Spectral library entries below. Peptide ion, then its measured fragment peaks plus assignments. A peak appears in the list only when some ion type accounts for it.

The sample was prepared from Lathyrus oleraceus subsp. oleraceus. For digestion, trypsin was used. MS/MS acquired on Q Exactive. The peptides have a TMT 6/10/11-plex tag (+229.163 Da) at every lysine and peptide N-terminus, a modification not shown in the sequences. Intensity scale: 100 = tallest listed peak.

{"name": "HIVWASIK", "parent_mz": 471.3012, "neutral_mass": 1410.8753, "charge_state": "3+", "moz": [110.072, 159.092, 184.118, 230.129, 230.170, 240.660, 258.125, 339.234, 359.249, 367.229, 376.276, 418.753, 452.319, 480.313, 489.361, 551.387, 576.392, 579.382, 629.420, 647.430, 833.511], "RelativeIntensity": [7, 57, 3, 3, 62, 3, 2, 17, 2, 100, 59, 5, 11, 61, 19, 9, 36, 39, 5, 25, 5], "label": ["imm. H", "imm. W", "b1^2+", "internal WA-28", "whole tag", "b2^2+", "internal WA", "a1", "y1-17", "b1", "y1", "b5^2+", "a2", "b2", "y2", "a3", "y3", "b3", "y4-18", "y4", "y5"]}
Probability: 99%

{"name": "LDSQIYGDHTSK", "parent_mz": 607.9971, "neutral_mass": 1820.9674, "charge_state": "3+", "moz": [110.072, 136.076, 230.170, 342.205, 376.276, 458.282, 463.308, 545.313, 564.355, 601.990, 645.377, 673.370, 701.416, 758.459, 786.457, 873.459, 1121.567], "RelativeIntensity": [100, 23, 67, 8, 27, 19, 24, 10, 24, 5, 12, 41, 8, 7, 15, 5, 13], "label": ["imm. H", "imm. Y", "whole tag", "y4-18^2+", "y1", "b2", "y2", "b3", "y3", "p-18^3+", "a4", "b4", "y4", "a5", "b5", "y6", "b8"]}
Probability: 99%

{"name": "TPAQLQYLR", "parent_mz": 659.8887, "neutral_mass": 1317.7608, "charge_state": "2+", "moz": [136.076, 158.092, 175.119, 230.170, 271.176, 297.156, 303.223, 331.218, 405.214, 410.240, 434.239, 451.267, 499.306, 538.300, 579.325, 599.371, 627.366, 692.409, 701.361, 712.456, 740.452, 820.470, 840.510, 868.510, 891.503, 971.535, 988.557, 1318.769], "RelativeIntensity": [17, 10, 54, 100, 7, 44, 27, 30, 5, 10, 4, 6, 12, 10, 5, 6, 54, 8, 5, 5, 18, 4, 4, 13, 10, 6, 75, 50], "label": ["imm. Y", "y1-17", "y1", "whole tag", "y2-17", "internal PAQ", "a1", "b1", "internal LQY", "internal PAQL", "y3-17", "y3", "b3", "internal PAQLQ", "y4", "a4", "b4", "y5", "internal PAQLQY", "a5", "b5", "y6", "a6", "b6", "y7", "y8-17", "y8", "p"]}
Probability: 99%